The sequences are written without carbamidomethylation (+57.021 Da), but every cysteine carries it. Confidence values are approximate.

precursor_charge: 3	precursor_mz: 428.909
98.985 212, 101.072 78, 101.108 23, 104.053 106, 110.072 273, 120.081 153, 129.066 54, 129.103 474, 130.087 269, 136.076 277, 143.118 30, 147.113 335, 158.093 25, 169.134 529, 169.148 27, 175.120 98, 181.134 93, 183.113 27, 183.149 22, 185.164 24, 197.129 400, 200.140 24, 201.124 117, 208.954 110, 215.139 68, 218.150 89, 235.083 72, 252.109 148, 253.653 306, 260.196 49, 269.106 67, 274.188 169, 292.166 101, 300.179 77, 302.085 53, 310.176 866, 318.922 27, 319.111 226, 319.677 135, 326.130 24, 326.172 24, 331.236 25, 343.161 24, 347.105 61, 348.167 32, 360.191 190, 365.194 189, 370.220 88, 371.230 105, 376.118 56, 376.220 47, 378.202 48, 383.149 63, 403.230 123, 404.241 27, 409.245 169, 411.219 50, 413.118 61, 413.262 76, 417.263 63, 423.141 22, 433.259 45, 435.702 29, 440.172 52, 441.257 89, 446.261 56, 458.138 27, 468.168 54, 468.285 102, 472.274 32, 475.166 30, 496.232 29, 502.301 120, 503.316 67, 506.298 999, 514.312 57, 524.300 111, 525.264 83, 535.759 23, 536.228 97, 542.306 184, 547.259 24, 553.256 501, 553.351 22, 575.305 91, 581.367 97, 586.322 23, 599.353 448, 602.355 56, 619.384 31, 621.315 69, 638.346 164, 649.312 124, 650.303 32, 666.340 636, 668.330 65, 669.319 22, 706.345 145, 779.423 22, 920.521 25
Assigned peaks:
147.113 y1
310.176 y2
409.245 y3
506.298 y4
253.653 y4^2
619.384 y5
920.521 y8
586.322 y10^2
365.194 b3
496.232 b4
553.256 b5
666.340 b6
779.423 b7
129.103 y1-H2O
130.087 y1-NH3
292.166 y2-H2O
602.355 y5-NH3
348.167 b3-NH3
536.228 b5-NH3
649.312 b6-NH3
200.140 a2
525.264 a5
638.346 a6
169.134 PV-CO internal
197.129 PV internal
252.109 NH internal
269.106 HM internal
326.130 HMG internal
360.191 PVY internal
383.149 NHM internal
440.172 NHMG internal
101.108 Imm-K
104.053 Imm-M
110.072 Imm-H
136.076 Imm-Y
Hits:
* INHMGIIPVYK (99%)
Matched intensity: 61%; Cleavages seen: 9 of 10; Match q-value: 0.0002; Protein's organism: Helicobacter pylori; Order not shown by the fragments: N2-H3

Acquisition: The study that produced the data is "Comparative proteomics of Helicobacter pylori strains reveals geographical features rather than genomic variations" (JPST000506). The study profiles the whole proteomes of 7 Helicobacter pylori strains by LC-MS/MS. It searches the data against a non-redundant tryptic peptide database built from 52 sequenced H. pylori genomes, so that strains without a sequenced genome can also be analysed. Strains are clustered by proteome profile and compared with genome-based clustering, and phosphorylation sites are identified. Sample details: organism: Helicobacter pylori. The peptides come from proteins digested with trypsin.